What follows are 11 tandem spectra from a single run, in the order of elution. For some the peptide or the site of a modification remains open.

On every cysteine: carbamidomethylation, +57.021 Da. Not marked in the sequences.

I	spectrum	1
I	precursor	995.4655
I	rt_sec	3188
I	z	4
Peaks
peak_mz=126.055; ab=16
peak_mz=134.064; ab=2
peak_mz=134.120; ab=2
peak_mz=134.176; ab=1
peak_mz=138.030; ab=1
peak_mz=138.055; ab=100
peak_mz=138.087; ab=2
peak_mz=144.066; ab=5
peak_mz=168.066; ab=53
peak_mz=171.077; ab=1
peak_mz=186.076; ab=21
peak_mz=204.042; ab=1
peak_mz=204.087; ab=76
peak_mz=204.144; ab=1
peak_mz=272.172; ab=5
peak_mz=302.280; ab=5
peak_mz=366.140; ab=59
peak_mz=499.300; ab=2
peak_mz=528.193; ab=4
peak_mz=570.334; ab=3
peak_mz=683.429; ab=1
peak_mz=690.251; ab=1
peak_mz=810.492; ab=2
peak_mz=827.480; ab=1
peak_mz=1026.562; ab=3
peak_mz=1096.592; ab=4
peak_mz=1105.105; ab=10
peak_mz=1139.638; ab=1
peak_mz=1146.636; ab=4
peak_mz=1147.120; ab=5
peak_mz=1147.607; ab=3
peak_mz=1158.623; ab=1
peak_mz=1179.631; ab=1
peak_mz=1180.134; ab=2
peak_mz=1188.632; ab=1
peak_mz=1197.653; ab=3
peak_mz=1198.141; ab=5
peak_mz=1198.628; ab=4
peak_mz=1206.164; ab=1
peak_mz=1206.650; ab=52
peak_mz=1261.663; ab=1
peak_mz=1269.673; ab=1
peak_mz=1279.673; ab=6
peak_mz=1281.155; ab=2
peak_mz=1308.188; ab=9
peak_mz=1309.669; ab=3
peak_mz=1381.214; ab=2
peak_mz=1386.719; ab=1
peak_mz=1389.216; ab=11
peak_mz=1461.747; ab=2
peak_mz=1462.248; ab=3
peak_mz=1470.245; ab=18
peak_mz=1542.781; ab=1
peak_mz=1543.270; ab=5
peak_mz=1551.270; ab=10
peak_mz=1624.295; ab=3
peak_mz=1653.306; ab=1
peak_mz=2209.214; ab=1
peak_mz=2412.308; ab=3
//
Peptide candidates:
- LGLGNNKITDIEN(HexNAc4Hex5Fuc1)GSLANIPR picked at isotope +1	0.90
Mods: an N-glycan of composition HexNAc4Hex5Fuc1 on N13
Formula: C162H273N33O81
Identified fragments: y2 (272.172); y4 (499.300); y5 (570.334); y6 (683.429); y8 (827.480); b8 (810.492); b10 (1026.562); b11 (1139.638); HexNAc fragment (138.055); HexNAc fragment (144.066); HexNAc-2H2O (168.066); HexNAc-H2O (186.076); HexNAc (204.087); HexHexNAc (366.140); Hex2HexNAc (528.193); Y0++ (1105.105); Y1++ (1206.650); Y1+Fuc++ (1279.673); Y2++ (1308.188); Y2+Fuc++ (1381.214); Y3++ (1389.216); Y4++ (1470.245); Y5++ (1551.270); Y0 (2209.214); Y1 (2412.308)

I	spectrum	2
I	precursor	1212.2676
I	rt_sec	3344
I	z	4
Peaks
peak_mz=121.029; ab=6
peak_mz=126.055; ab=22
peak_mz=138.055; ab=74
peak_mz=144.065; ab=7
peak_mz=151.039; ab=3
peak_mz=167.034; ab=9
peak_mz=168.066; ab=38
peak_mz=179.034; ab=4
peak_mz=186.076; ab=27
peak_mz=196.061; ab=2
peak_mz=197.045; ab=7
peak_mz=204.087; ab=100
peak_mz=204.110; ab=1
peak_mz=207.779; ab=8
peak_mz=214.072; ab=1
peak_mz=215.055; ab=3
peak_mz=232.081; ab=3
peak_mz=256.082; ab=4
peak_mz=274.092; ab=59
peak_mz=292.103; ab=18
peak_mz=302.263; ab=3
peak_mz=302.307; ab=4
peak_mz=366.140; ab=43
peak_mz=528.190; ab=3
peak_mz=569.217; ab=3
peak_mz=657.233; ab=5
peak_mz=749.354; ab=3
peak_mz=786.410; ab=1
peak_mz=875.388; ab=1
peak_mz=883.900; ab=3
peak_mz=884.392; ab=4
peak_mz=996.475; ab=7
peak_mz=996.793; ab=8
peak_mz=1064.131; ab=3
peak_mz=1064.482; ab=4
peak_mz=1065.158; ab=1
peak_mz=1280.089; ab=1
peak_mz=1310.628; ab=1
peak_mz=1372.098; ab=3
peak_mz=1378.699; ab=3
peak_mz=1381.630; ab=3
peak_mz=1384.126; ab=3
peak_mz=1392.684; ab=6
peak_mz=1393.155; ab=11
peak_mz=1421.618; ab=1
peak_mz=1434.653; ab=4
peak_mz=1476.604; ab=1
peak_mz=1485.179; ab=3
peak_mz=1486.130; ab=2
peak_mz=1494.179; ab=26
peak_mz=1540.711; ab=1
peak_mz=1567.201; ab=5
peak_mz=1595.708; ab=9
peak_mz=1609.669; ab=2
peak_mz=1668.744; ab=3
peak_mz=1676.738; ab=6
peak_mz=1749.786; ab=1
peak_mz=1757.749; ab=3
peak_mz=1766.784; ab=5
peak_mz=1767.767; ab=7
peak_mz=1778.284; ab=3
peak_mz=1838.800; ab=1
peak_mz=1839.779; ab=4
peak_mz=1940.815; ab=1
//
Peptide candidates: none found

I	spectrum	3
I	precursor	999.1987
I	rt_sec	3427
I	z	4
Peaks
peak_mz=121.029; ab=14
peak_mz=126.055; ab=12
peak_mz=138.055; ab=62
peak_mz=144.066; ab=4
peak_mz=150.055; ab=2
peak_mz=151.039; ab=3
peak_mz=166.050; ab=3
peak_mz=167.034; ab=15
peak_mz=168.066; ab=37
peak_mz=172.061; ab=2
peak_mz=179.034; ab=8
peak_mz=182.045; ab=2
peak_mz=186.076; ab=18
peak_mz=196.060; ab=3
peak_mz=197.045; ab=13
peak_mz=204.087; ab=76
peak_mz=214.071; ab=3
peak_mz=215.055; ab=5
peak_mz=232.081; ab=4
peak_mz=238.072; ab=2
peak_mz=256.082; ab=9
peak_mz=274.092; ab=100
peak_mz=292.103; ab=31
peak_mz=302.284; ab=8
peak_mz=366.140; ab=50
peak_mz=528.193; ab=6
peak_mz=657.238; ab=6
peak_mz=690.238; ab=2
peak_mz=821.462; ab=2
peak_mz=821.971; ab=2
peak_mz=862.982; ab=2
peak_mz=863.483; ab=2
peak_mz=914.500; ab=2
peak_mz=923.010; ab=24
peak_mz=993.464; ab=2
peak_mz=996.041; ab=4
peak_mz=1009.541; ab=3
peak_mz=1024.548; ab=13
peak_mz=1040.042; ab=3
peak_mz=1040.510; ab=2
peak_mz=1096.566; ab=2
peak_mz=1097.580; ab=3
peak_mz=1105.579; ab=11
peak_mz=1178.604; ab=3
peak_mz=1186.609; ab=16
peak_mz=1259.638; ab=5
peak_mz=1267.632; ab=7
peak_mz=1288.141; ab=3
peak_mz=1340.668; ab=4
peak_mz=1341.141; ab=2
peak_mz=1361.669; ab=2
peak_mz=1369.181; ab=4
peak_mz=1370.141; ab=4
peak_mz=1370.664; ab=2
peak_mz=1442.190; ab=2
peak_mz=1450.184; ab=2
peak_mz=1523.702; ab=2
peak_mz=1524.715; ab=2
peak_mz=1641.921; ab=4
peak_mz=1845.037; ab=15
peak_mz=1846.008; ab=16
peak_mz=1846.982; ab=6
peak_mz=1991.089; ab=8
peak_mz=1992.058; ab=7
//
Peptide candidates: not identified

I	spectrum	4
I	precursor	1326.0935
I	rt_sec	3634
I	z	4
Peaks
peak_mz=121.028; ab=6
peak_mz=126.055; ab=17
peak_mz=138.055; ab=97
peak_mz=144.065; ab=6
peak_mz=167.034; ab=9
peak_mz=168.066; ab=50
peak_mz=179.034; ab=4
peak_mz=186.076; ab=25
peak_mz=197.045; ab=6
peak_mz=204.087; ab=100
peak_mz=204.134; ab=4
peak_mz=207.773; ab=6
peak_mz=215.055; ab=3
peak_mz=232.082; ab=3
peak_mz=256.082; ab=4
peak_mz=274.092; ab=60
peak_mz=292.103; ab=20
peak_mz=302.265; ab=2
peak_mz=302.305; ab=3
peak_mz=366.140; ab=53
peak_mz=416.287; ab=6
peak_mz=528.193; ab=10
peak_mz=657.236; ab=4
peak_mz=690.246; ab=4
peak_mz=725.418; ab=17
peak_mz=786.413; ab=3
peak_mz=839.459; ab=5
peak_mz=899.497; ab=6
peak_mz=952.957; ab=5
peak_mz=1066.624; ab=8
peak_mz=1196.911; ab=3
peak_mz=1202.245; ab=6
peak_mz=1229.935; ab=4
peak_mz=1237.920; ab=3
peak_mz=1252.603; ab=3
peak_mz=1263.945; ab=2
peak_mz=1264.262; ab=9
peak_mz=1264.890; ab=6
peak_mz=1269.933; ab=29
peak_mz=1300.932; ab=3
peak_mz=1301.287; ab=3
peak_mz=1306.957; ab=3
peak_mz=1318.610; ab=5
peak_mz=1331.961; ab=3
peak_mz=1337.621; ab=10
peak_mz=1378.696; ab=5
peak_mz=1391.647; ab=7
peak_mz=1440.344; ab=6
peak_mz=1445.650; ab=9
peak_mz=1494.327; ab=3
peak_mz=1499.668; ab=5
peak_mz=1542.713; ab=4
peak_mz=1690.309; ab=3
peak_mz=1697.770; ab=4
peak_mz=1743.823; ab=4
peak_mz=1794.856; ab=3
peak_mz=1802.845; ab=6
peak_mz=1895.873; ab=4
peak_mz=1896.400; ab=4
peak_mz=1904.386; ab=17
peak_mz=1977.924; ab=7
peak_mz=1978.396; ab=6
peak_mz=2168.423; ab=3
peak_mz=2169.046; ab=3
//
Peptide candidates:
- WKDGSIVIHNLDYSDNGTFTCDVKNPPDIVGK, glycosylated (about 1696 Da of glycan, composition uncertain), taking the precursor as the M+1 isotope peak	0.90
Identified fragments: y2 (204.134); y4 (416.287); y7 (725.418); y8 (839.459); y10 (1066.624); b7 (786.413); b8 (899.497); b15 (1743.823); HexNAc fragment (138.055); HexNAc fragment (144.065); HexNAc-2H2O (168.066); HexNAc-H2O (186.076); HexNAc (204.087); HexHexNAc (366.140); Hex2HexNAc (528.193); Y0+++ (1202.245); Y1+++ (1269.933); Y3+++ (1391.647)

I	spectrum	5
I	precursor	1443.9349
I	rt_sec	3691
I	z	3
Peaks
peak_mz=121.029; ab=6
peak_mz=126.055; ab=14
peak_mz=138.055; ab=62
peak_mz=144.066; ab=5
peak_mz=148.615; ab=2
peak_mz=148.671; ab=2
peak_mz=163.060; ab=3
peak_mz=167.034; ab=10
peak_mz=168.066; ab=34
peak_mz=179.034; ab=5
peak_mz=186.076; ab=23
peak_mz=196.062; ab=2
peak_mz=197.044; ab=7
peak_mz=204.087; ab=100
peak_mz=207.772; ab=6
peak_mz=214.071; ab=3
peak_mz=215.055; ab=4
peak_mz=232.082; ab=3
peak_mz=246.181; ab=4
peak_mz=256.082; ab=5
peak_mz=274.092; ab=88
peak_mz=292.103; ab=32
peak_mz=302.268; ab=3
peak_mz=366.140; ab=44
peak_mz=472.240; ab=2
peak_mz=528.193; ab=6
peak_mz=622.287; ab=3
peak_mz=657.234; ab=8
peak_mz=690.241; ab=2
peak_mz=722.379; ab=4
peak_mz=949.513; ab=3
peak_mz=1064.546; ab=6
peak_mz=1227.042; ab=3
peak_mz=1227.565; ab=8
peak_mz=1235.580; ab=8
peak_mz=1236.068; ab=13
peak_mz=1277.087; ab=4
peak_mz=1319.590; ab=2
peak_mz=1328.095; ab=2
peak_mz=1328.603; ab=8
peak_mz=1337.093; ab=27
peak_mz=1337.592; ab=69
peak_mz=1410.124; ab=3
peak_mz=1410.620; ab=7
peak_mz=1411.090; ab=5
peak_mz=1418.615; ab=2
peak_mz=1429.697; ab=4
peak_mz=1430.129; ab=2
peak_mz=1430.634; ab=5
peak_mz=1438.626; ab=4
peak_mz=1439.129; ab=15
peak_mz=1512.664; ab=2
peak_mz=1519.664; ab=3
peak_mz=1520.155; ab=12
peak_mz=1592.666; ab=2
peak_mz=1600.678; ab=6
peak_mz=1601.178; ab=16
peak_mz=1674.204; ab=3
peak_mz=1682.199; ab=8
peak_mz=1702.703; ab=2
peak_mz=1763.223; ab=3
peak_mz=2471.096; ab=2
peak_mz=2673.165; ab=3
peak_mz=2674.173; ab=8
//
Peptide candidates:
- DGSIVIHNLDYSDNGTFTCDVK carrying about 1858 Da of N-glycan of unsettled composition, taking the precursor as the M+2 isotope peak	0.90
Identified fragments: y2 (246.181); y5 (622.287); b5 (472.240); b7 (722.379); b9 (949.513); b10 (1064.546); HexNAc fragment (138.055); HexNAc fragment (144.066); HexNAc-2H2O (168.066); HexNAc-H2O (186.076); HexNAc (204.087); HexHexNAc (366.140); Hex2HexNAc (528.193); Y0++ (1235.580); Y1++ (1337.093); Y1+Fuc++ (1410.124); Y2++ (1438.626); Y3++ (1519.664); Y4++ (1600.678); Y1 (2673.165); Y1++ 13C (1337.592); Y1+Fuc++ 13C (1410.620); Y4++ 13C (1601.178); Y1 13C (2674.173)

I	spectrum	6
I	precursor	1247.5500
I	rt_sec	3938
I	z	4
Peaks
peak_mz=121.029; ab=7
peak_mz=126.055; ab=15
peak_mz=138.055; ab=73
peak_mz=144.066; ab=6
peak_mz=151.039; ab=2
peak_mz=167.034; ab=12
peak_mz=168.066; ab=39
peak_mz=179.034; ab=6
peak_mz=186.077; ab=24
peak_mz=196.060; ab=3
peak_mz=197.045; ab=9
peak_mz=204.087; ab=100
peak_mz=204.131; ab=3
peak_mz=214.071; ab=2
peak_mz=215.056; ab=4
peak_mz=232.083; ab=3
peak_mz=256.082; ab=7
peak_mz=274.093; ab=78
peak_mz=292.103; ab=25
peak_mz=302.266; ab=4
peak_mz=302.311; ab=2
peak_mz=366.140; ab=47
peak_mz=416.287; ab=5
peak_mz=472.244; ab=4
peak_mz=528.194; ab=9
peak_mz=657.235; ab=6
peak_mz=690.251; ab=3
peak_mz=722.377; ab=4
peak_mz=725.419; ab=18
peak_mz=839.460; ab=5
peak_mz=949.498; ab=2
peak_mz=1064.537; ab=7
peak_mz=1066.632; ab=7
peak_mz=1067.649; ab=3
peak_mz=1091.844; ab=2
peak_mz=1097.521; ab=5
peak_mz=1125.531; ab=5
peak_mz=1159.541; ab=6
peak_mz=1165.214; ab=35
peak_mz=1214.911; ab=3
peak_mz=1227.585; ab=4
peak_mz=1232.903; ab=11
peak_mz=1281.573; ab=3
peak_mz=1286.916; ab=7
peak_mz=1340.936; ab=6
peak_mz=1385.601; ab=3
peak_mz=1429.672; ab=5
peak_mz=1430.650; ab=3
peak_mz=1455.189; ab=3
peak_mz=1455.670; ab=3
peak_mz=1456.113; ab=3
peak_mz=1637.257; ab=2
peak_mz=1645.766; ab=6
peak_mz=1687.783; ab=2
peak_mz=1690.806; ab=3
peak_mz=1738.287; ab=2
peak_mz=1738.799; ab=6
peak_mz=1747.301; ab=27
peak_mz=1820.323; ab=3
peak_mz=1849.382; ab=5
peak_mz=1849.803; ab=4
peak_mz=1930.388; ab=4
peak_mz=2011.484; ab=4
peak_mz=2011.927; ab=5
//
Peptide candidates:
- DGSIVIHNLDYSDN(HexNAc3Hex4Fuc1NeuAc1)GTFTCDVKNPPDIVGK picked at isotope +2	0.90
Mods: an N-glycan of composition HexNAc3Hex4Fuc1NeuAc1 on N14
Formula: C207H326N42O97S
Identified fragments: y2 (204.131); y4 (416.287); y7 (725.419); y8 (839.460); y10 (1066.632); b5 (472.244); b7 (722.377); b9 (949.498); b10 (1064.537); b11 (1227.585); b13 (1429.672); HexNAc fragment (138.055); HexNAc fragment (144.066); HexNAc-2H2O (168.066); HexNAc-H2O (186.077); HexNAc (204.087); NeuAc-H2O (274.093); NeuAc (292.103); HexHexNAc (366.140); Hex2HexNAc (528.194); HexHexNAcNeuAc (657.235); Y0+++ (1097.521); Y1+++ (1165.214); Y2+++ (1232.903); Y2+Fuc+++ (1281.573); Y3+++ (1286.916); Y4+++ (1340.936); Y0++ (1645.766); Y1++ (1747.301); Y1+Fuc++ (1820.323)

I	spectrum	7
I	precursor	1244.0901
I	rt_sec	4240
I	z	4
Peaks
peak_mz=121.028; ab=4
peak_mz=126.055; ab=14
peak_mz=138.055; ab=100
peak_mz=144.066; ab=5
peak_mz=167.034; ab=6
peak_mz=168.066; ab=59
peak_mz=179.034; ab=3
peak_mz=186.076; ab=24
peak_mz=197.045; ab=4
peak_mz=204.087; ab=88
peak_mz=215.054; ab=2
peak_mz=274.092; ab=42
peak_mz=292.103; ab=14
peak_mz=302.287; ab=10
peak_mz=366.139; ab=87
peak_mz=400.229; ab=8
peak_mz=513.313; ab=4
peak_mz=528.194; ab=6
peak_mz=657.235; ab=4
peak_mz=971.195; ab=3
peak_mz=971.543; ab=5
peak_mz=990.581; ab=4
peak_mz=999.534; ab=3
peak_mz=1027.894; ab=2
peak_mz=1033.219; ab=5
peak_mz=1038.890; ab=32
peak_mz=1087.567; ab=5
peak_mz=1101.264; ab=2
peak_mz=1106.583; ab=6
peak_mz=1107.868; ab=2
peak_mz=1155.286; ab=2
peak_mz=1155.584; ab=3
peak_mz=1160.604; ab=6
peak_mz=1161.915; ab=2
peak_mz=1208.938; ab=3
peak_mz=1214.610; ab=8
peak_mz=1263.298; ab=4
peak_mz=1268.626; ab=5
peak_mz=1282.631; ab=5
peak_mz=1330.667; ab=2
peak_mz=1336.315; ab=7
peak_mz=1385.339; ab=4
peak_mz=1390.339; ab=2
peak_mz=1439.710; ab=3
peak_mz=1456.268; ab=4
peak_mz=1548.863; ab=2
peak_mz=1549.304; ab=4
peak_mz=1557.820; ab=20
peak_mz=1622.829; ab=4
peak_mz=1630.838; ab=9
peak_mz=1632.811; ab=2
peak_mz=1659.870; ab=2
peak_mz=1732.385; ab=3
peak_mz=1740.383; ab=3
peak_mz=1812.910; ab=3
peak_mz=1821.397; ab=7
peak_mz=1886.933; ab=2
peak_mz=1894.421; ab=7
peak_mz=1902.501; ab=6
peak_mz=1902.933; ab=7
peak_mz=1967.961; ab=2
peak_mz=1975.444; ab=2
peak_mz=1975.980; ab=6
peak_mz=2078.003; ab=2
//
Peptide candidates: unknown

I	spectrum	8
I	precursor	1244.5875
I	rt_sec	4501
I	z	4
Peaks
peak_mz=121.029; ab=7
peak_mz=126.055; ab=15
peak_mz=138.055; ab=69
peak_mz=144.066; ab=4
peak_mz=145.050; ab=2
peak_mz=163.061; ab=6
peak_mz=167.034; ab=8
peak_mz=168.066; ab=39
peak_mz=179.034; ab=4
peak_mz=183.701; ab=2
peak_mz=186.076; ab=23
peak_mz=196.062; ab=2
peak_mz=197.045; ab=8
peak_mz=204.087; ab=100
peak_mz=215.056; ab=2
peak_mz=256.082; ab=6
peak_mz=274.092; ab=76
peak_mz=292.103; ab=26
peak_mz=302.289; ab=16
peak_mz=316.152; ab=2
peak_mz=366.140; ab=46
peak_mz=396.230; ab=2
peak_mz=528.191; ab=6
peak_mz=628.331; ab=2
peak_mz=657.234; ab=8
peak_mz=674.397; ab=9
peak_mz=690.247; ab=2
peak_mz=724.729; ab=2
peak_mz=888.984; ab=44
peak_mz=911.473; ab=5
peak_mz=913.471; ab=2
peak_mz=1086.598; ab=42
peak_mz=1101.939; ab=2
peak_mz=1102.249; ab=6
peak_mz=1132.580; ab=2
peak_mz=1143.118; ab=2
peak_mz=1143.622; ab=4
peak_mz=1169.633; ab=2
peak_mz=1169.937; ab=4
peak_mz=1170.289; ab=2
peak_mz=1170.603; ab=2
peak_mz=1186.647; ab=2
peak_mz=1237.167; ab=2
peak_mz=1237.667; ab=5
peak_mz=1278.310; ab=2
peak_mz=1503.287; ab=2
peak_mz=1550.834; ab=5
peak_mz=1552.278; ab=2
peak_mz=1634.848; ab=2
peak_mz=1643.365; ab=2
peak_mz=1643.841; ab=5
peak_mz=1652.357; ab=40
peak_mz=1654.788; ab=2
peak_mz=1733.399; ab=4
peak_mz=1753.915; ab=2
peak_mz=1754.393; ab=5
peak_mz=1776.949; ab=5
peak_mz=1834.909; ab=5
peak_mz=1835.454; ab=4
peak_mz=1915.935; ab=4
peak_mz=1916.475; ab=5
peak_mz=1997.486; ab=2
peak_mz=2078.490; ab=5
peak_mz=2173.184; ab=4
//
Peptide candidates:
- IADTN(HexNAc3Hex6NeuAc1)ITSIPQGLPPSLTELHLDGNKISR picked at isotope +2	0.90
Mods: an N-glycan of composition HexNAc3Hex6NeuAc1 on N5
Formula: C206H342N42O98
Identified fragments: y6 (674.397); y16 (1776.949); y16++ (888.984); y20++ (1086.598); y20+++ (724.729); y21++ (1143.118); y22++ (1186.647); y23++ (1237.167); b6 (628.331); b9-H2O (911.473); HexNAc fragment (138.055); HexNAc fragment (144.066); HexNAc-2H2O (168.066); HexNAc-H2O (186.076); HexNAc (204.087); NeuAc-H2O (274.092); NeuAc (292.103); HexHexNAc (366.140); Hex2HexNAc (528.191); HexHexNAcNeuAc (657.234); Y1+++ (1101.939); Y2+++ (1169.633); Y0++ (1550.834); Y1++ (1652.357); Y2++ (1753.915); Y3++ (1834.909); Y4++ (1915.935); y21++ 13C (1143.622); y23++ 13C (1237.667)

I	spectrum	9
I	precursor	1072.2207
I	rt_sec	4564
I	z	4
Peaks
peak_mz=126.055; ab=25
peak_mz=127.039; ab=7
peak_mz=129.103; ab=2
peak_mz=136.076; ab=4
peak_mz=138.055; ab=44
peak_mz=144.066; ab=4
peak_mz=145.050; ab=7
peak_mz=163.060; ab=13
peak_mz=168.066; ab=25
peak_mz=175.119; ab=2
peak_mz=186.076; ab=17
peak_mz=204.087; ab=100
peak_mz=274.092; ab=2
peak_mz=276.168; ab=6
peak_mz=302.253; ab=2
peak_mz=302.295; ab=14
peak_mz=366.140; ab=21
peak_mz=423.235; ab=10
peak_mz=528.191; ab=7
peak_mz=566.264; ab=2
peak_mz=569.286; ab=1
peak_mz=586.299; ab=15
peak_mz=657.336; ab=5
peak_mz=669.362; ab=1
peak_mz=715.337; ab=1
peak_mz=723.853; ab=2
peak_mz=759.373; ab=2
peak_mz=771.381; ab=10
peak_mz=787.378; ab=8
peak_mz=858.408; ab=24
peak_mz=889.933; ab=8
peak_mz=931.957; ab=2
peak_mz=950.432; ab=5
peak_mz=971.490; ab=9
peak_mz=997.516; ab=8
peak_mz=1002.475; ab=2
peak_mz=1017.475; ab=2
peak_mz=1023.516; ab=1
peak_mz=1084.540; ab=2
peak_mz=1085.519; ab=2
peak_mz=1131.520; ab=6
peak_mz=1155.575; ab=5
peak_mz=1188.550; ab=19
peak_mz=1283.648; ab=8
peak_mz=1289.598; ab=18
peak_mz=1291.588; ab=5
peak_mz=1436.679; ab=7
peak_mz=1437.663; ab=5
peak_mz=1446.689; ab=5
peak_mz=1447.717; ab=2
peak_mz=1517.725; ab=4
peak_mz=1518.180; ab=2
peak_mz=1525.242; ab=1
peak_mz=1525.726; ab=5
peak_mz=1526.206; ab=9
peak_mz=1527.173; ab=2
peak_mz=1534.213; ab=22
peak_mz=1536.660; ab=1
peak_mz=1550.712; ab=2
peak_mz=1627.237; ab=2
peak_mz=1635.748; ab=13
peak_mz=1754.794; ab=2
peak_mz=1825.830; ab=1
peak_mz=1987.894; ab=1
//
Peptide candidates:
- KFYFGGSPISAQYAN(HexNAc2Hex5)FTGCISNAYFTR picked at isotope +2	0.90
Mods: an N-glycan of composition HexNAc2Hex5 on N15
Formula: C188H275N37O75S
Identified fragments: y1 (175.119); y3 (423.235); y5 (657.336); y6 (771.381); y7 (858.408); y8 (971.490); y9 (1131.520); y9++ (566.264); y10 (1188.550); y11 (1289.598); y12 (1436.679); y13 (1550.712); b2 (276.168); b4 (586.299); b7 (787.378); b9 (997.516); b10 (1084.540); b11 (1155.575); b12 (1283.648); b13 (1446.689); b13++ (723.853); b14 (1517.725); b14++ (759.373); b16++ (889.933); b4-NH3 (569.286); b13-NH3++ (715.337); b17-NH3++ (931.957); HexNAc fragment (138.055); HexNAc fragment (144.066); HexNAc-2H2O (168.066); HexNAc-H2O (186.076); HexNAc (204.087); HexHexNAc (366.140); Hex2HexNAc (528.191); Y0++ (1534.213); Y1++ (1635.748); imm. Y (136.076)

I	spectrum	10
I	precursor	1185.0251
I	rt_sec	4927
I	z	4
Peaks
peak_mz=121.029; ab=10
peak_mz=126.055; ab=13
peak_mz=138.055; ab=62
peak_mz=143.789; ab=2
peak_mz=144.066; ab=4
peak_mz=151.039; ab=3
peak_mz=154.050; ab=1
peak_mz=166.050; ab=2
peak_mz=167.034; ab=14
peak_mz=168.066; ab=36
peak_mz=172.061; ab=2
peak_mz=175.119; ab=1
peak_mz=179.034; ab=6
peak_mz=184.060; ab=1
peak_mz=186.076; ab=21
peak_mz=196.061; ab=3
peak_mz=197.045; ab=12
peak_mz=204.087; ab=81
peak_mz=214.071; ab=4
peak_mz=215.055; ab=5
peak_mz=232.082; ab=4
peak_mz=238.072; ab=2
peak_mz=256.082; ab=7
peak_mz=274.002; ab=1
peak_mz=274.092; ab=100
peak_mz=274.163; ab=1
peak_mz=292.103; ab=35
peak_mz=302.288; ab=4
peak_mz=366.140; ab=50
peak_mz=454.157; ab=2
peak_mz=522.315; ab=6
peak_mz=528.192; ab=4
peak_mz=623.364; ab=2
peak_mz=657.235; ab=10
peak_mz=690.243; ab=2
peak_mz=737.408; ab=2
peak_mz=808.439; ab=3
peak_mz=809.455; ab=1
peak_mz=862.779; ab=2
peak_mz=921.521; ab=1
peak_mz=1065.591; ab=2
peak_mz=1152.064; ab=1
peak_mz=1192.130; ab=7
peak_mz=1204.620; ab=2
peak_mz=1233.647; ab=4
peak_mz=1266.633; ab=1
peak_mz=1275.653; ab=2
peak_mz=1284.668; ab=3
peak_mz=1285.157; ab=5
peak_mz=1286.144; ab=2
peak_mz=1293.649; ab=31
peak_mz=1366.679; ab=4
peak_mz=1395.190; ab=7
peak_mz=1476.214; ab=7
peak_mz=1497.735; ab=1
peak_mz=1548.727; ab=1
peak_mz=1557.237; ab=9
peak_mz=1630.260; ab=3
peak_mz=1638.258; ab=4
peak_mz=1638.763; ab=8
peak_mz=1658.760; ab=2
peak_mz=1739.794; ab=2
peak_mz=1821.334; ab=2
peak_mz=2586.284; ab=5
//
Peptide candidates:
- LGLSFNSISAVDNGSLANTPHLR plus an N-glycan near 2353 Da; its composition is open, taking the precursor as the M+1 isotope peak	0.90
Identified fragments: y1 (175.119); y4 (522.315); y5 (623.364); y6 (737.408); y7 (808.439); y8 (921.521); y10 (1065.591); b12 (1204.620); HexNAc fragment (138.055); HexNAc fragment (144.066); HexNAc-2H2O (168.066); HexNAc-H2O (186.076); HexNAc (204.087); HexHexNAc (366.140); Hex2HexNAc (528.192); Y1+++ (862.779); Y0++ (1192.130); Y1++ (1293.649); Y2++ (1395.190); Y3++ (1476.214); Y4++ (1557.237); Y5++ (1638.258); Y1 (2586.284); Y5++ 13C (1638.763)

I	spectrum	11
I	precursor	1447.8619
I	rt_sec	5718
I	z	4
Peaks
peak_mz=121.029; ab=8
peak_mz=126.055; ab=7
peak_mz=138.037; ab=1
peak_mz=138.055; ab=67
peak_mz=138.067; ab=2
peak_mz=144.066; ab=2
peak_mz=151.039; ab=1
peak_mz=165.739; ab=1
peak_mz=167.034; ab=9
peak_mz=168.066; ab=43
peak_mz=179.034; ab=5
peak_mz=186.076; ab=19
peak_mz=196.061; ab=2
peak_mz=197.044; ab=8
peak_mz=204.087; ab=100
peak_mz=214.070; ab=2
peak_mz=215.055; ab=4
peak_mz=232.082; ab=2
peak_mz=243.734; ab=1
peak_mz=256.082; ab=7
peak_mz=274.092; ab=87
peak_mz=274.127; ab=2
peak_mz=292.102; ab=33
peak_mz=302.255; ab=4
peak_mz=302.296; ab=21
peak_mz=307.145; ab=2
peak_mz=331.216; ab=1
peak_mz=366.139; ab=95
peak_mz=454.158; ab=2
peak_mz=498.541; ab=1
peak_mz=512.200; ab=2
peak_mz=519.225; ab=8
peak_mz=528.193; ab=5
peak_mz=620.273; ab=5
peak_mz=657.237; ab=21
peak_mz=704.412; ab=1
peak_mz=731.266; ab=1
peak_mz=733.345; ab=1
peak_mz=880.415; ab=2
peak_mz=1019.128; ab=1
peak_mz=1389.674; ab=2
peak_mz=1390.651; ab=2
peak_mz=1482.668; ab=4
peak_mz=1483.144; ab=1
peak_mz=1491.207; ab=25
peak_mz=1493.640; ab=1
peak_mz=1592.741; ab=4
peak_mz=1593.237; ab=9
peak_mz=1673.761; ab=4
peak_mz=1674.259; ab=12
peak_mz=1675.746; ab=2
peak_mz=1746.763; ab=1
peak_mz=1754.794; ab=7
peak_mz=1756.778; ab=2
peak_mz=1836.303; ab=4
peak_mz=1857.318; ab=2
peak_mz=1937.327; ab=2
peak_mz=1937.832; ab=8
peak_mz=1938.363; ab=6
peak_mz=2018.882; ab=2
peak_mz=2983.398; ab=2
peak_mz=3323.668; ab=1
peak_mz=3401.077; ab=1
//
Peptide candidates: unidentified

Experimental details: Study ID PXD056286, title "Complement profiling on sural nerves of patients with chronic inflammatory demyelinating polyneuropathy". The sample was obtained from Homo sapiens. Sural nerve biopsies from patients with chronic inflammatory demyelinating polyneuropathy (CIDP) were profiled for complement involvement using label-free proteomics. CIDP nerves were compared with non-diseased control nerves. Recorded for this sample: material: sural nerve. Peptides were generated by digestion with trypsin. Fragmentation was carried out by HCD, with Q Exactive HF as the instrument.